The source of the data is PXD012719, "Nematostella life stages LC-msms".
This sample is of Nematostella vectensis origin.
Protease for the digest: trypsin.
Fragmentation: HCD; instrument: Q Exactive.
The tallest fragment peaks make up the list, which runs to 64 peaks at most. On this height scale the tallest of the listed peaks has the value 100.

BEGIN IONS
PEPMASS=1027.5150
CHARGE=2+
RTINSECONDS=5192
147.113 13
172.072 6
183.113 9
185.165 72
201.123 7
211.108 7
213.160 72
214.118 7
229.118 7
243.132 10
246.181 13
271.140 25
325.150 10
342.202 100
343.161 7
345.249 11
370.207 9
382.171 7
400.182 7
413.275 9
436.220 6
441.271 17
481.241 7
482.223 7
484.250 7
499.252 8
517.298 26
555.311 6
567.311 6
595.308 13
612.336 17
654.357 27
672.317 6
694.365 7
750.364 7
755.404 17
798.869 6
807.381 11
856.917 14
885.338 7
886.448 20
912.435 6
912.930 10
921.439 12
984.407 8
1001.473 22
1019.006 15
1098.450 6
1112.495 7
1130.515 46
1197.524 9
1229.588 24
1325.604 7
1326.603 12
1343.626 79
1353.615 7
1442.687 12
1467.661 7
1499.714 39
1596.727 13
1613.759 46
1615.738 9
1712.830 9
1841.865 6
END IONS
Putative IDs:
  VIEVNGVNVEDMTHGDVVK, probability 99%
Calculated monoisotopic mass: 2053.0150 Da
Precursor mass error: +0.2 ppm
Backbone bonds with an ion: 16 of 18
Protein's organism: Nematostella vectensis
Neutral mass: 2053.015 Da
Marked peaks: 147.113: y(1), 172.072: int(NG), 185.165: a(2), 201.123: int(EV-CO), 211.108: int(EV-H2O), 213.160: b(2), 214.118: int(VN), 229.118: int(EV), 243.132: int(IE), 246.181: y(2), 271.140: int(VNG), 325.150: int(EVN-H2O), 342.202: b(3), 343.161: int(EVN), 345.249: y(3), 370.207: int(VNGV), 400.182: int(EVNG), 413.275: a(4), 441.271: b(4), 517.298: y(5), 555.311: b(5), 595.308: b(6)-NH3, 612.336: b(6), 654.357: y(6), 672.317: y(12)++, 750.364: y(14)++, 755.404: y(7), 798.869: y(15)-NH3++, 807.381: y(15)++, 856.917: y(16)++, 886.448: y(8), 912.435: y(17)-H2O++, 912.930: y(17)-NH3++, 921.439: y(17)++, 1001.473: y(9), 1019.006: p-NH3++, 1112.495: y(10)-H2O, 1130.515: y(10), 1229.588: y(11), 1325.604: y(12)-H2O, 1326.603: y(12)-NH3, 1343.626: y(12), 1442.687: y(13), 1499.714: y(14), 1596.727: y(15)-NH3, 1613.759: y(15), 1712.830: y(16), 1841.865: y(17)